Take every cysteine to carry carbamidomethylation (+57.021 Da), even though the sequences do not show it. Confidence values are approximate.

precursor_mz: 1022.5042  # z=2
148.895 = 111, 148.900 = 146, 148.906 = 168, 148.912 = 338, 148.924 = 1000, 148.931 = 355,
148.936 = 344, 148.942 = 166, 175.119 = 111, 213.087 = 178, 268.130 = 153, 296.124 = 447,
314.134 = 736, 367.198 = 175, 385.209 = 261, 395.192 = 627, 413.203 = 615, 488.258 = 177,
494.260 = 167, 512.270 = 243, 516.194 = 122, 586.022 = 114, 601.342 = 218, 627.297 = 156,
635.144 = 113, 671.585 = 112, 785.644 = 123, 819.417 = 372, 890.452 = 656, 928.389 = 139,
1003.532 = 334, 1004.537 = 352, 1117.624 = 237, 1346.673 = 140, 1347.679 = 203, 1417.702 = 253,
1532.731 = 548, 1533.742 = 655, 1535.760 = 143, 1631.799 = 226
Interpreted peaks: 175.119 y1, 213.087 b2, 296.124 b3-H2O, 314.134 b3, 385.209 a4, 395.192 b4-H2O, 413.203 b4, 488.258 y4, 494.260 b5-H2O, 512.270 b5, 601.342 y5, 627.297 b6, 819.417 y7, 890.452 y8, 928.389 b9, 1003.532 y9, 1004.537 y9 iso1, 1346.673 y12, 1347.679 y12 iso1, 1417.702 y13, 1532.731 y14, 1533.742 y14 iso1, 1631.799 y15
Candidate: (+26)-EGTVVDADDLIASMIQNAR 90%
Explained intensity: 67% | Backbone bonds with an ion: 13 of 18 | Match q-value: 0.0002

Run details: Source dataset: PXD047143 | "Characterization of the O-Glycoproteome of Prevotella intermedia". The sample comes from Prevotella intermedia ATCC 25611 = DSM 20706. Experimental condition: strain: ATCC 25611. Peptides were generated by digestion with trypsin. Instrument used: Orbitrap Fusion Lumos.